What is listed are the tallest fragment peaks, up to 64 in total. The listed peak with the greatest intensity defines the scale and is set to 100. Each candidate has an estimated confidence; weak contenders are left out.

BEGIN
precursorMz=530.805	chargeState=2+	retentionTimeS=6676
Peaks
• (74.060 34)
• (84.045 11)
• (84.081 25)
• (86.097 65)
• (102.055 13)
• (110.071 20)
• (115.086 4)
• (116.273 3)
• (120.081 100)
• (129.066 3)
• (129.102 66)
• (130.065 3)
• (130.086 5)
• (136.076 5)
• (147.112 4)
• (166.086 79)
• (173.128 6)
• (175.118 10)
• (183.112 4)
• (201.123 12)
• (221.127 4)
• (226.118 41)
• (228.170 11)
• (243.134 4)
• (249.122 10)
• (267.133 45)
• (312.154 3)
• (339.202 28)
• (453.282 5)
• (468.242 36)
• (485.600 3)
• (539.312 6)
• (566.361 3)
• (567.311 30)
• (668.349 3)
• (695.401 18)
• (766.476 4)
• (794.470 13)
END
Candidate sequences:
* KVPQIEVTF	99%
Modifications: none
Monoisotopic mass: 1059.5964 Da
Bond coverage: 6 of 8
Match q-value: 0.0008
Protein match: Heat shock 70 kDa protein (PBANKA_0711900, A0A509AK78)
Order taken from the database: K1-V2, P3-Q4
Assignments:
ion	m/z
y1	166.086
y2	267.133
b2	228.170
b4	453.282
b5	566.361
b6	695.401
b7	794.470
y2-H2O	249.122
b6-H2O++	339.202
a7	766.476
int(VT-CO)	173.128
int(VT-H2O)	183.112
int(VT)	201.123
int(PQ)	226.118
int(IE)	243.134
int(PQIE)	468.242
int(PQIEV)	567.311
Imm-T	74.060
Imm-E-H2O	84.045
Imm-K-NH3	84.081
Imm-L/I	86.097
Imm-E	102.055
Imm-F	120.081

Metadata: Cleaved with trypsin. Tandem mass spectra were obtained on Q Exactive Plus.